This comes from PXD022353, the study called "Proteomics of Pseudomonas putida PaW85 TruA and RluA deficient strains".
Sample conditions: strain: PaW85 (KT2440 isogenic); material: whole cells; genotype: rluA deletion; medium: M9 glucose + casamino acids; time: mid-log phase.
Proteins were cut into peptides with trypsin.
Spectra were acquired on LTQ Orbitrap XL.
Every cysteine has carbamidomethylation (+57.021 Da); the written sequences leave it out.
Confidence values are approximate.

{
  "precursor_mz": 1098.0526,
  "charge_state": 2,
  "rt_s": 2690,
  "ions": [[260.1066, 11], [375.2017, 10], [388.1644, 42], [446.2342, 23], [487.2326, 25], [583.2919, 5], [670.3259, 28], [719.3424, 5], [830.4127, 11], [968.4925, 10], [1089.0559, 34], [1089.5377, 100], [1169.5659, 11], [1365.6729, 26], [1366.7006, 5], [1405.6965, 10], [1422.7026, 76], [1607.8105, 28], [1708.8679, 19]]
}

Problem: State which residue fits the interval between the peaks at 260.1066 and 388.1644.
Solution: Peak-to-peak difference 128.0578; matches glutamine (Q), residue mass 128.0586.

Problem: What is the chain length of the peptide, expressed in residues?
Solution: 21 residues long.

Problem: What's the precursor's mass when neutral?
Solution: Mass (neutral) 2194.091 Da, computed as (m/z − 1.00728) × 2.

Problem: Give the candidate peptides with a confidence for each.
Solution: VCQVTGKGPVTGNNISHANNK (confidence 99%)

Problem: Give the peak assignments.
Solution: 260.1066 b2, 375.2017 y3, 388.1644 b3, 446.2342 y4, 487.2326 b4, 583.2919 y5, 670.3259 y6, 830.4127 b8, 968.4925 y19 2+, 1089.0559 p-H2O 2+, 1089.5377 p-NH3 2+, 1169.5659 y11, 1365.6729 y13, 1405.6965 y14-NH3, 1422.7026 y14, 1607.8105 y16, 1708.8679 y17

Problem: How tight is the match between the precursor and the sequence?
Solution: The calculated value is m/z 1098.0529, and the resulting error is -0.3 ppm.

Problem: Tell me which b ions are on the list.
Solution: b2, b3, b4 and b8.

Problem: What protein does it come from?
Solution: Large ribosomal subunit protein bL28 (rpmB, Q88C99), residues 4 to 24.